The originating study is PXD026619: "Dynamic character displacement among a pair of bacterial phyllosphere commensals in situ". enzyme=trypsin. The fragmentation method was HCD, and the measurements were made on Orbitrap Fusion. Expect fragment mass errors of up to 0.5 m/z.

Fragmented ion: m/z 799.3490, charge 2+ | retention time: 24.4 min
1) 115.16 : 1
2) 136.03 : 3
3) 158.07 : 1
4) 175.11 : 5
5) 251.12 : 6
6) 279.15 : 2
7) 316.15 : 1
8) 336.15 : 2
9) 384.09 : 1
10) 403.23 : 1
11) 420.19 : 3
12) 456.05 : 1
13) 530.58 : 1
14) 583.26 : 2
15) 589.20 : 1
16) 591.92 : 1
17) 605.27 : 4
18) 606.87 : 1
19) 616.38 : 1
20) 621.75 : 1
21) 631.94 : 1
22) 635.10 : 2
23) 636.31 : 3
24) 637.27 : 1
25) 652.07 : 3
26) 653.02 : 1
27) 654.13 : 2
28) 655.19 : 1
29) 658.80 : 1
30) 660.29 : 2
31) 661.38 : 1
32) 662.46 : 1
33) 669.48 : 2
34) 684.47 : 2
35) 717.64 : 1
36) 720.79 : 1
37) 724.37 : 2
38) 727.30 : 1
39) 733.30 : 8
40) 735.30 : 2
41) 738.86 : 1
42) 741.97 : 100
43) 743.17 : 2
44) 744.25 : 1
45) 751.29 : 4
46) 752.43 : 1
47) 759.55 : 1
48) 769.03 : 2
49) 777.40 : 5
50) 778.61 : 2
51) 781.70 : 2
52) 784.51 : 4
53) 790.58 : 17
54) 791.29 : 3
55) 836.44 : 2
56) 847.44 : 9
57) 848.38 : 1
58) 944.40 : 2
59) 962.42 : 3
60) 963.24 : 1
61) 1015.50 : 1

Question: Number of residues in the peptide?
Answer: The peptide is 14 residues long.

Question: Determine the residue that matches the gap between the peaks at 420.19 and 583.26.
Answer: Observed 163.07, residue mass 163.06, matched to tyrosine (Y).

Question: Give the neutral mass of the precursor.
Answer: In daltons, 1596.683, from (m/z − 1.00728) × 2.

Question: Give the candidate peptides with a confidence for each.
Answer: DYGSGRDYTYSSAR, 0.99

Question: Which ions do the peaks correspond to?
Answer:
136.03	imm(Y)
175.11	y(1)
251.12	a(2)
336.15	b(3)
420.19	y(4)
583.26	y(5)
636.31	b(6)
637.27	b(6) iso1
733.30	b(7)-18
741.97	y(13)^2
751.29	b(7)
752.43	b(7) iso1
790.58	prec-18^2
847.44	y(7)
848.38	y(7) iso1
962.42	y(8)
963.24	y(8) iso1

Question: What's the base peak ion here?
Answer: m/z 741.97 is y(13)^2: the last 13 residues (YGSGRDYTYSSAR), charge 2+.

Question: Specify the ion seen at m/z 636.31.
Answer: You are looking at b(6) at m/z 636.31, which corresponds to the first 6 residues (DYGSGR), charge 1+.

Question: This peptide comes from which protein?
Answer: DUF2171 domain-containing protein (N4G62_07690, A0ABU5LPN5, Sphingomonas sanguinis), residues 22 to 35 (not unique: other genes encoding it, 4).